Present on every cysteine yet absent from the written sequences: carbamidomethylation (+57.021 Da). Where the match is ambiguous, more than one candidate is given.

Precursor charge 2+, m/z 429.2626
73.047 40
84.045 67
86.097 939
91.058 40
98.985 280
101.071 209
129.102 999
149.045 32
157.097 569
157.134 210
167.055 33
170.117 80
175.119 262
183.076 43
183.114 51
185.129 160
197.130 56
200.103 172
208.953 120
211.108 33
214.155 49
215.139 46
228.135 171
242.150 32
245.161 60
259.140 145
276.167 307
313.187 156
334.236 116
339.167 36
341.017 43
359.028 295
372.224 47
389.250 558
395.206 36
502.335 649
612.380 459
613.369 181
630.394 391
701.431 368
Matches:
  [Carbamyl]-LAQLITR, toss-up
  [Carbamyl]-LAQIITR, toss-up
The sequence fits with Ile and with Leu.
Neutral mass: 856.511 Da
What each peak is, assuming the first:
175.119 → y1 +R
276.167 → y2 +T
389.250 → y3 +I
502.335 → y4 +L
630.394 → y5 +Q
701.431 → y6 +A
157.097 → b1 +[Carbamyl]-L
228.135 → b2 +A
259.140 → y2-NH3
372.224 → y3-NH3
612.380 → y5-H2O
613.369 → y5-NH3
339.167 → b3-NH3
129.102 → a1
197.130 → IT-H2O internal
200.103 → AQ internal
214.155 → QL-CO internal
215.139 → IT internal
242.150 → QL internal
313.187 → AQL internal
84.045 → imm(Q-NH3)
86.097 → imm(L/I)
101.071 → imm(Q)

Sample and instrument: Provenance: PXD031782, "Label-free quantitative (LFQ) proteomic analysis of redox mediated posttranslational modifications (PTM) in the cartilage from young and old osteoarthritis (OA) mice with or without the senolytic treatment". Source organism: Mus musculus. Sample conditions: strain: C57BL/6; material: knee joint cartilage; health: osteoarthritis (anterior cruciate ligament transection). Cleaved with trypsin. The spectra were recorded on Q Exactive HF.